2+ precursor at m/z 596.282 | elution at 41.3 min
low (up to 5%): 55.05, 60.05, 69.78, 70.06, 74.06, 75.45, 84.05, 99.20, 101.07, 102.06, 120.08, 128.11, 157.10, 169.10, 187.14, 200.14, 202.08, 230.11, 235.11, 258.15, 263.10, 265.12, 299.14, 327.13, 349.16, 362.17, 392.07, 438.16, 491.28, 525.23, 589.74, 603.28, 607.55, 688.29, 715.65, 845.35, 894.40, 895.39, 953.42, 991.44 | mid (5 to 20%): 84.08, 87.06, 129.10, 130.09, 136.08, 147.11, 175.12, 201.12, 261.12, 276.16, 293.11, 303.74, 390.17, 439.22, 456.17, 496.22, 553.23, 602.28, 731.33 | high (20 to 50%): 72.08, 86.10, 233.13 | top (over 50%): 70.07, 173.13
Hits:
#1 SLPYEYYEK - confident
Molecular formula: C57H78N10O18 | Theoretical neutral mass: 1190.5496 Da | Intensity explained: 81% | Bond coverage: 7 of 8 | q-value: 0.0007 | Specificity: one end was not made by the enzyme
Peaks accounted for:
70.07 → Imm-P
173.13 → a2
233.13 → int. PY-CO
86.10 → Imm-L/I
136.08 → Imm-Y
390.17 → int. PYE
147.11 → y1
261.12 → int. PY
201.12 → b2
129.10 → y1-H2O
439.22 → y3
731.33 → y5
293.11 → int. YE
84.08 → Imm-K-NH3
602.28 → y4
496.22 → y7 2+
456.17 → int. YEY
130.09 → y1-NH3
553.23 → int. PYEY
276.16 → y2
258.15 → y2-H2O
102.06 → Imm-E
60.05 → a1
894.40 → y6
265.12 → int. YE-CO
327.13 → int. YY
438.16 → int. YEY-H2O
299.14 → int. YY-CO
84.05 → Imm-E-H2O
991.44 → y7

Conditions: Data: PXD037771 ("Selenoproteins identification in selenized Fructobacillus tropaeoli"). The sample was taken from Fructobacillus tropaeoli. The sample: strain: CRL 2034; material: cell-free extract; medium: MRSf; time: 24 h growth; extract: size-exclusion chromatography selenium peak fraction, trypsin digest. The sample was digested using trypsin. Recorded with HCD fragmentation (instrument: Q Exactive HF).